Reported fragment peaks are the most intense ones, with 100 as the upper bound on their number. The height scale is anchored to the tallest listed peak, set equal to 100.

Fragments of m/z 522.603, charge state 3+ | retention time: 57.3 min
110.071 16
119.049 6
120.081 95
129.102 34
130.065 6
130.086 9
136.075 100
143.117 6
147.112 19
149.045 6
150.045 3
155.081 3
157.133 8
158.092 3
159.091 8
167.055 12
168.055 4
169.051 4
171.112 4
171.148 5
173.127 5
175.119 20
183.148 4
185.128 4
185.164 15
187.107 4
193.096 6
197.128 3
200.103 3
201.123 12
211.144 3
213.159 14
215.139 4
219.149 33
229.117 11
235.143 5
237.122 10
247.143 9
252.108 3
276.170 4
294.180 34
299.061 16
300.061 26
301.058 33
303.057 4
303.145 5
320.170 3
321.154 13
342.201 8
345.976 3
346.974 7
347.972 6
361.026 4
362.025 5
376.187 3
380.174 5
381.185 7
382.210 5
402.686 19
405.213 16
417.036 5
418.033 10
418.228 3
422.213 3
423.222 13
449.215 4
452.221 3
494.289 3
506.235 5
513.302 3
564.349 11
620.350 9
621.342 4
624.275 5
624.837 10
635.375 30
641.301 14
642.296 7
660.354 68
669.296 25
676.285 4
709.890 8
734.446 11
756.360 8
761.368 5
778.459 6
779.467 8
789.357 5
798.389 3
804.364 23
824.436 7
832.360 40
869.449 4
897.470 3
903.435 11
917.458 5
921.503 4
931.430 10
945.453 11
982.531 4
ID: YREGYYVLVEFK - 0.99
Modifications: none
Formula: C76H108N16O20
Intensity explained: 45%
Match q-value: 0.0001
Precursor neutral mass: 1564.787 Da
Order taken from the database: Y1-R2, L8-V9
Peak labels: {"147.112": "y1", "294.180": "y2", "423.222": "y3", "635.375": "y5", "734.446": "y6", "320.170": "b2", "449.215": "b3", "506.235": "b4", "669.296": "b5", "832.360": "b6", "931.430": "b7", "129.102": "y1-H2O", "130.086": "y1-NH3", "276.170": "y2-H2O", "405.213": "y3-H2O", "303.145": "b2-NH3", "641.301": "a5", "804.364": "a6", "903.435": "a7", "342.201": "int(LVE)", "376.187": "int(VEF)", "120.081": "imm. F", "136.075": "imm. Y"}

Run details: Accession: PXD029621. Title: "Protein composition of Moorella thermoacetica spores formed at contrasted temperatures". organism=Moorella thermoacetica ATCC 39073. Cleavage enzyme: trypsin. Fragmentation was carried out by HCD, with Exactive Plus as the instrument.